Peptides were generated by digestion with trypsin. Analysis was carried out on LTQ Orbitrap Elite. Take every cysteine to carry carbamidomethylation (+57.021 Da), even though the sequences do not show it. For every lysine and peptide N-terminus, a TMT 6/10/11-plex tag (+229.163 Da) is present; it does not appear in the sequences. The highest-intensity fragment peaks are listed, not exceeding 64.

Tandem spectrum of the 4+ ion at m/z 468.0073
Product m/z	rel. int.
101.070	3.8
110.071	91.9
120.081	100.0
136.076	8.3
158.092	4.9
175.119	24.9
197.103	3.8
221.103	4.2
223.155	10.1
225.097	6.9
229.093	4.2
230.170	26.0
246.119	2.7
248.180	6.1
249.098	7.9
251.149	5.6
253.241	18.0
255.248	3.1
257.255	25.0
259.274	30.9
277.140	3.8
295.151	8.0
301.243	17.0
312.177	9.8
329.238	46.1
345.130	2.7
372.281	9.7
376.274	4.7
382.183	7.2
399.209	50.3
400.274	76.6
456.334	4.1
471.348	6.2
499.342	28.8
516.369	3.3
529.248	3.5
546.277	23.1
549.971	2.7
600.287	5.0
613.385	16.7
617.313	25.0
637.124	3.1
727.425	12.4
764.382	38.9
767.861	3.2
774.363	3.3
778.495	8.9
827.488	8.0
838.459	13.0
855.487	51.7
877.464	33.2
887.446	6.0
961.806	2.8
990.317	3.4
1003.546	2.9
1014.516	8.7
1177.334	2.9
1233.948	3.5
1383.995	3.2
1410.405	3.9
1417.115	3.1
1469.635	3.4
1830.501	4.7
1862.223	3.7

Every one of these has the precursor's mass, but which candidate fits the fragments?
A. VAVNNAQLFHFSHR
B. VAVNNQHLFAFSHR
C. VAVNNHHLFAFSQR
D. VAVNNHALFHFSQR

(B)
Matched b and y ion counts: 9 for A, 14 for B, 6 for C and 6 for D.

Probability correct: 0.99
Annotation: y1 +R 175.119, y2 +H 312.177, y3 +S 399.209, y4 +F 546.277, y5 +A 617.313, y6 +F 764.382, y7 +L 877.464, y8 +H 1014.516, b1 +V 329.238, b2 +A 400.274, b3 +V 499.342, b4 +N 613.385, b5 +N 727.425, b6 +Q 855.487, y1-NH3 158.092, y2-NH3 295.151, y3-NH3 382.183, y4-NH3 529.248, y5-NH3 600.287, b6-NH3 838.459, a1 301.243, a2 372.281, a3 471.348, a6 827.488, int SH-CO 197.103, int HL-CO 223.155, int SH 225.097, int NN 229.093, int HL 251.149, imm. Q 101.070, imm. H 110.071, imm. F 120.081, whole tag 230.170